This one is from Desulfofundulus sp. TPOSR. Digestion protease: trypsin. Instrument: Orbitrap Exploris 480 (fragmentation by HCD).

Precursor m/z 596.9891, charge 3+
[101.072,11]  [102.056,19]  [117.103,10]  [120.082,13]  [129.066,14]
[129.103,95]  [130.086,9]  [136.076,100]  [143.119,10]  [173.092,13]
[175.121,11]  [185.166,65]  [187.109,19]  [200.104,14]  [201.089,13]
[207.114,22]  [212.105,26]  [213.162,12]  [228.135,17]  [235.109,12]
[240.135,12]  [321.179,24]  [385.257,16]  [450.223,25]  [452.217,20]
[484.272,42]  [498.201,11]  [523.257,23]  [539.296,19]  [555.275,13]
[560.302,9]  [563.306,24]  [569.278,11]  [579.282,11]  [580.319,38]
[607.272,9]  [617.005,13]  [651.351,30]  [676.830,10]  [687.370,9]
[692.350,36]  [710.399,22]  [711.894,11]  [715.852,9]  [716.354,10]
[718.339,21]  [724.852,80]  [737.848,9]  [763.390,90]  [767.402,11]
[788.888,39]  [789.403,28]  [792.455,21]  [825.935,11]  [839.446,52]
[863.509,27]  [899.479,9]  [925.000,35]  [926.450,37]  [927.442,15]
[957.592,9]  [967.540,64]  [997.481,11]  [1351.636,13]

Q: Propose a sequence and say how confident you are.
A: VIKPPAGEAYAEIESSK
Confidence: very high, 99%
Other candidates: -

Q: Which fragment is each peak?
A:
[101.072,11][AG-CO internal]  [102.056,19][Imm-E]  [117.103,10][?]  [120.082,13][?]  [129.066,14][AG internal]
[129.103,95][y1-H2O]  [130.086,9][y1-NH3]  [136.076,100][Imm-Y]  [143.119,10][?]  [173.092,13][EA-CO internal]
[175.121,11][?]  [185.166,65][a2]  [187.109,19][?]  [200.104,14][?]  [201.089,13][EA internal]
[207.114,22][AY-CO internal]  [212.105,26][?]  [213.162,12][b2]  [228.135,17][?]  [235.109,12][AY internal]
[240.135,12][?]  [321.179,24][y3]  [385.257,16][?]  [450.223,25][y4]  [452.217,20][PPAGE internal]
[484.272,42][?]  [498.201,11][?]  [523.257,23][PPAGEA internal]  [539.296,19][?]  [555.275,13][?]
[560.302,9][?]  [563.306,24][y5]  [569.278,11][?]  [579.282,11][?]  [580.319,38][?]
[607.272,9][?]  [617.005,13][?]  [651.351,30][?]  [676.830,10][?]  [687.370,9][?]
[692.350,36][y6]  [710.399,22][?]  [711.894,11][?]  [715.852,9][y14-H2O++]  [716.354,10][y14-H2O++ isotope]
[718.339,21][?]  [724.852,80][y14++]  [737.848,9][?]  [763.390,90][y7]  [767.402,11][?]
[788.888,39][y15++]  [789.403,28][?]  [792.455,21][b8]  [825.935,11][?]  [839.446,52][?]
[863.509,27][b9]  [899.479,9][?]  [925.000,35][?]  [926.450,37][y8]  [927.442,15][?]
[957.592,9][?]  [967.540,64][?]  [997.481,11][y9]  [1351.636,13][y13]